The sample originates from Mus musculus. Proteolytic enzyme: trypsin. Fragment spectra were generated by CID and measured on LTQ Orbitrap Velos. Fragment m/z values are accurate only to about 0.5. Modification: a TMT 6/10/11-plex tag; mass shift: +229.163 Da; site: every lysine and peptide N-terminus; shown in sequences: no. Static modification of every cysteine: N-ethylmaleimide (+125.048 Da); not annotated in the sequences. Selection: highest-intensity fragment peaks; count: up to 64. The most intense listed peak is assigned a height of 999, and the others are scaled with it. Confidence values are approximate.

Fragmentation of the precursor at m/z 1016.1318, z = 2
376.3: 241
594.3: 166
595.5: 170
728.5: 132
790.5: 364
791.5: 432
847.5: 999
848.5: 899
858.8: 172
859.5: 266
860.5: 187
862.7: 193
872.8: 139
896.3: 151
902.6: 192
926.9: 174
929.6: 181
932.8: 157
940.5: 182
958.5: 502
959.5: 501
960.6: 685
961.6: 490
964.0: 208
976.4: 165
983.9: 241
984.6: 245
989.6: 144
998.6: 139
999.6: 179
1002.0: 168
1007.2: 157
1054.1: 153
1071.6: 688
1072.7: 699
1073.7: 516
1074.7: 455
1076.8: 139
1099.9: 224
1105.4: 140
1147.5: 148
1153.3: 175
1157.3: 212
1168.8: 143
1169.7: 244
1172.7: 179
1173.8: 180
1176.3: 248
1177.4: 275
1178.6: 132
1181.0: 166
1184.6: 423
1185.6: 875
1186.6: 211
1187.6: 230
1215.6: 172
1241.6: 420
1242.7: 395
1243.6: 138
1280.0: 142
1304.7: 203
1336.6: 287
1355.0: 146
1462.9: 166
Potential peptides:
1. VAVASAMVLLGPVAFK, probability 0.99
PTMs: only the fixed ones
Intensity explained: 36%
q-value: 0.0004
Protein match: Molybdenum cofactor biosynthesis protein 1 (Mocs1, Q5RKZ7)
Protein positions: 505-520
Observed mass: 2030.249 Da
Labelled peaks:
376.3	y1
594.3	y3
728.5	b6
790.5	y5
847.5	y6
859.5	b7
860.5	b7 iso1
940.5	b8-H2O
958.5	b8
960.6	y7
961.6	y7 iso1
1007.2	p-H2O++
1071.6	b9
1073.7	y8
1172.7	y9
1241.6	b11
1242.7	b11 iso1